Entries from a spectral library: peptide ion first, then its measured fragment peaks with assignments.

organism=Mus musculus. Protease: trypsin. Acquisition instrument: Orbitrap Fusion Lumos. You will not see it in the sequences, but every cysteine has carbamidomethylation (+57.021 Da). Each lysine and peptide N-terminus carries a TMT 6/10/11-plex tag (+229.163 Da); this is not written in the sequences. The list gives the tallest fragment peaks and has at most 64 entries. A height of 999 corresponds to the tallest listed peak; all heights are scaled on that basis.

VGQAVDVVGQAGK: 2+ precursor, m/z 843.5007
```
136.075 [167]
147.076 [57]
175.119 [96]
175.156 [129]
178.282 [113]
186.087 [52] (int GQ)
186.330 [63]
188.159 [113]
193.097 [60]
230.169 [999] (tag ion)
244.129 [254]
252.197 [57]
257.123 [67] (int GQA)
258.315 [51]
266.184 [53]
301.243 [240] (a1)
315.258 [127]
329.238 [190] (b1)
341.181 [337]
342.217 [71]
343.253 [238]
376.275 [183] (y1)
386.259 [137] (b2)
386.809 [67]
433.296 [298] (y2)
454.148 [59]
504.333 [113] (y3)
514.318 [315] (b3)
549.256 [63]
557.361 [78] (a4)
585.355 [257] (b4)
598.373 [101]
599.262 [59]
608.986 [59]
615.366 [93] (y4-NH3)
617.354 [67]
632.390 [78] (y4)
636.352 [65]
656.428 [77] (a5)
684.423 [119] (b5)
689.414 [282] (y5)
754.465 [233]
788.481 [142] (y6)
799.450 [534] (b6)
834.996 [66]
835.488 [138]
854.364 [61]
870.525 [87] (y7-NH3)
887.548 [82] (y7)
898.520 [183] (b7)
997.585 [141] (b8)
1002.576 [115] (y8)
1055.615 [80]
1095.933 [67]
1155.676 [84]
1172.674 [90] (y10)
1183.672 [69]
1253.711 [75] (b11)
1305.868 [62]
1356.658 [113]
1358.767 [143]
1477.987 [65]
1512.853 [71]
1529.873 [213]
```
Reliability: 0.99

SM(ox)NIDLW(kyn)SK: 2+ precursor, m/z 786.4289
```
114.091 [23]
142.086 [25]
175.119 [34]
175.156 [64]
188.159 [47]
230.170 [579] (tag ion)
247.197 [26]
248.180 [33]
256.129 [24]
273.212 [21]
287.191 [27]
289.207 [106] (a1)
313.115 [26]
317.202 [89] (b1)
327.166 [79]
330.140 [25]
345.197 [28]
367.160 [30]
372.244 [27]
376.275 [254] (y1)
396.188 [31]
400.239 [34] (b2-CH4SO)
414.198 [23]
460.271 [26]
463.307 [89] (y2)
486.286 [27]
505.317 [122]
514.282 [94] (b3-CH4SO)
545.274 [34]
578.280 [39] (b3)
599.371 [30]
618.402 [100]
627.366 [30] (b4-CH4SO)
633.342 [25]
636.356 [35] (y3-NH3)
653.380 [65] (y3)
656.299 [34]
689.440 [95]
719.413 [118]
742.393 [181] (b5-CH4SO)
754.429 [80] (precursor-CH4SO(2+))
754.930 [999]
766.465 [105] (y4)
777.926 [28]
779.417 [74]
800.470 [44]
806.387 [31] (b5)
818.482 [136]
855.474 [34] (b6-CH4SO)
872.502 [57]
881.491 [64] (y5)
917.550 [79]
949.519 [24]
995.581 [30]
1045.547 [21] (b7-CH4SO)
1108.620 [22] (y7)
1166.643 [48]
1192.655 [29]
1279.693 [41]
1350.726 [81]
1351.726 [216]
1415.674 [67]
1416.656 [21]
1490.841 [73]
```
Reliability: 0.90

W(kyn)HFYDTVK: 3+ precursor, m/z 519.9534
```
105.666 [24]
106.225 [22]
108.246 [24]
108.441 [21]
110.071 [102] (imm. H)
112.318 [26]
117.726 [24]
118.797 [25]
120.080 [748] (imm. F)
120.848 [24]
123.080 [40]
136.075 [230] (imm. Y)
144.813 [29]
150.602 [31]
153.182 [32]
153.228 [27]
158.907 [29]
167.951 [33]
173.128 [42]
175.156 [71]
179.066 [37]
183.517 [45]
184.994 [32]
190.558 [40]
194.622 [33]
202.160 [33]
230.170 [414] (tag ion)
247.196 [358]
247.639 [44]
256.152 [324]
265.108 [77]
268.938 [45]
270.150 [203] (b2-H2O(2+))
279.155 [207] (b2(2+))
279.166 [43]
283.144 [95]
329.686 [77]
337.205 [35] (y4-H2O(2+))
338.692 [231]
343.684 [56] (b3-H2O(2+))
352.689 [106] (b3(2+))
376.275 [619] (y1)
420.224 [48]
420.244 [505] (b1)
424.135 [108]
429.246 [40]
442.145 [82]
466.572 [38]
475.343 [307] (y2)
491.060 [40]
491.734 [123] (b5(2+))
495.833 [44]
529.308 [507] (a2)
539.291 [67] (b2-H2O)
557.303 [999] (b2)
576.392 [396] (y3)
673.408 [54] (y4-H2O)
691.418 [332] (y4)
704.371 [161] (b3)
854.481 [214] (y5)
997.102 [43]
1064.782 [48]
1308.150 [40]
1330.463 [47]
```
Reliability: 0.90

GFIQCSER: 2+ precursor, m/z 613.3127
```
101.071 [64] (imm. Q)
112.087 [175] (imm. R-NH3)
116.071 [70]
120.081 [71] (imm. F)
133.043 [97] (imm. C(cam))
148.019 [91]
158.092 [182] (y1-NH3)
175.119 [773] (y1)
186.153 [96]
188.159 [116]
201.098 [76]
217.082 [87] (int SE)
230.170 [999] (tag ion)
255.029 [59]
259.197 [210] (a1)
269.125 [116]
278.134 [61]
287.135 [93] (y2-NH3)
287.192 [637] (b1)
289.096 [88] (int QC)
304.161 [100] (y2)
338.205 [65]
356.156 [74]
358.265 [728]
359.102 [91]
372.716 [63]
374.167 [86] (y3-NH3)
386.260 [738]
391.194 [117] (y3)
406.265 [289] (a2)
434.260 [763] (b2)
456.220 [89]
457.334 [219]
461.135 [72]
473.246 [158]
485.328 [368]
495.749 [76]
519.349 [253] (a3)
534.197 [135] (y4-NH3)
542.349 [509]
547.344 [820] (b3)
551.224 [112] (y4)
558.272 [75]
564.370 [125]
567.808 [131]
586.331 [92]
627.438 [201]
647.407 [155] (a4)
655.433 [205]
675.402 [565] (b4)
679.281 [105] (y5)
744.423 [117]
792.366 [137] (y6)
807.437 [155] (a5)
835.432 [181] (b5)
894.468 [82] (a6)
922.465 [148] (b6)
939.434 [166] (y7)
996.455 [297]
1023.511 [92]
1050.474 [84]
1067.492 [365]
1068.493 [812]
1207.608 [88]
```
Reliability: 0.99